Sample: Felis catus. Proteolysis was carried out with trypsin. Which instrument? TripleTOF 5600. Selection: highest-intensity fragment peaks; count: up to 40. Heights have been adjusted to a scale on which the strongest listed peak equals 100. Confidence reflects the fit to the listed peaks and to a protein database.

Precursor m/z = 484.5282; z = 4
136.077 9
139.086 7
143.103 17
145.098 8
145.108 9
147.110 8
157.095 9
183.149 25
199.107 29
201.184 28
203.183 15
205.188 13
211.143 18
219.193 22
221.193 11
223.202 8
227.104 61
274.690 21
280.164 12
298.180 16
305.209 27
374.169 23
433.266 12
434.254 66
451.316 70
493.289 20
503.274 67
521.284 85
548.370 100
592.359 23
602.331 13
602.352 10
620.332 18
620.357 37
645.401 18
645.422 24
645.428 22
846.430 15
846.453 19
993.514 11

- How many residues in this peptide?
  Number of residues: 12.

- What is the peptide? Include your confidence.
  (+304.21)-ESVPEFPLSPPK(+304.21) (near certain, 99%)

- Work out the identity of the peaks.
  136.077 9 ?
139.086 7 ?
143.103 17 ?
145.098 8 ?
145.108 9 ?
147.110 8 ?
157.095 9 ?
183.149 25 internal PL-CO
199.107 29 internal PE-CO
201.184 28 ?
203.183 15 ?
205.188 13 ?
211.143 18 internal PL
219.193 22 ?
221.193 11 ?
223.202 8 ?
227.104 61 internal PE
274.690 21 y2 2+
280.164 12 ?
298.180 16 ?
305.209 27 ?
374.169 23 internal PEF
433.266 12 ?
434.254 66 b1
451.316 70 y1
493.289 20 a2
503.274 67 b2-H2O
521.284 85 b2
548.370 100 y2
592.359 23 a3
602.331 13 ?
602.352 10 b3-H2O
620.332 18 ?
620.357 37 b3
645.401 18 ?
645.422 24 y3
645.428 22 ?
846.430 15 ?
846.453 19 b5
993.514 11 b6

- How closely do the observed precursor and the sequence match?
  Since the calculated m/z is 484.5316, the error works out to -7.1 ppm.

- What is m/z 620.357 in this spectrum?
  You are looking at b3 at m/z 620.357, which corresponds to the first 3 residues (ESV), charge 1+.